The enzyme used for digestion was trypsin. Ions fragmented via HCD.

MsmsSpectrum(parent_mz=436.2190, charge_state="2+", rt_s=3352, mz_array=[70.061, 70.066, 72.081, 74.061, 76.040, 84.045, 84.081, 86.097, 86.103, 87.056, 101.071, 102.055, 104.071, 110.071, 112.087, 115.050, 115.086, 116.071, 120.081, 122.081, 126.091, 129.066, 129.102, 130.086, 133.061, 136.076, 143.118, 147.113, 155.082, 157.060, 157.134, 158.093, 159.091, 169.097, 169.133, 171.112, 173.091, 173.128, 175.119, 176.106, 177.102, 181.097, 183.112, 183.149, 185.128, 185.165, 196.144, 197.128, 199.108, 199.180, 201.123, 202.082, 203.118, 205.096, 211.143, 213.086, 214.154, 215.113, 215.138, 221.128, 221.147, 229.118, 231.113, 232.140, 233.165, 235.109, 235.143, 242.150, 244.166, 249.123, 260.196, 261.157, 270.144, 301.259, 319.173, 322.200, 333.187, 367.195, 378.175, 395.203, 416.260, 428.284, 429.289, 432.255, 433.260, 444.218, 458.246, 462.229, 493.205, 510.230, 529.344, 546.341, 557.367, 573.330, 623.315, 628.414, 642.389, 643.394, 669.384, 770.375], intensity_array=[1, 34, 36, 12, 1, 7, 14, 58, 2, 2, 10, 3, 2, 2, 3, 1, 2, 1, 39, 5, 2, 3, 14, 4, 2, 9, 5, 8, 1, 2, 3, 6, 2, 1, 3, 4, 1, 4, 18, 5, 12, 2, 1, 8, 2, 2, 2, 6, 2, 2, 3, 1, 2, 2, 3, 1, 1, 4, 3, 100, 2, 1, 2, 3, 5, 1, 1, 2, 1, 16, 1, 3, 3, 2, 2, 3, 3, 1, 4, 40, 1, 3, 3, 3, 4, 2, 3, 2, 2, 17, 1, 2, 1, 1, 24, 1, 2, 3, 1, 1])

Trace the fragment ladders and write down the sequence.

The 2+ precursor ion, m/z 436.2190, has neutral mass 870.423 Da.

Here is the y series, read from the C-terminus and starting from water plus a proton (19.018):
y1 175.119: +156.101 = R
y2 232.140: +57.021 = G
y3 395.203: +163.063 = Y
y4 510.230: +115.027 = maybe D
y5 623.315: +113.085 = L/I
Gap from the last y ion to MH+: 248.12 = maybe F + T; order not shown

These singly charged ions give only part of the sequence: <gap 248.12>L<gap 115.027>YGR. L is written for L/I.

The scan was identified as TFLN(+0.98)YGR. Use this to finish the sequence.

- TF: calculated 248.116, observed 248.12
- N(+0.98): calculated 115.027, observed 115.027
Peptide mass: 870.424 Da (calculated).

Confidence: firm
Annotated peaks:
74.061	a1
86.097	Imm-L/I
112.087	Imm-R-NH3
120.081	Imm-F
136.076	Imm-Y
158.093	y1-NH3
175.119	y1
201.123	internal-LN(+0.98)-CO
215.113	y2-NH3
221.128	a2
229.118	internal-LN(+0.98)
231.113	b2-H2O
232.140	y2
233.165	internal-FL-CO
249.123	b2
261.157	internal-FL
378.175	y3-NH3
395.203	y3
493.205	y4-NH3
510.230	y4
623.315	y5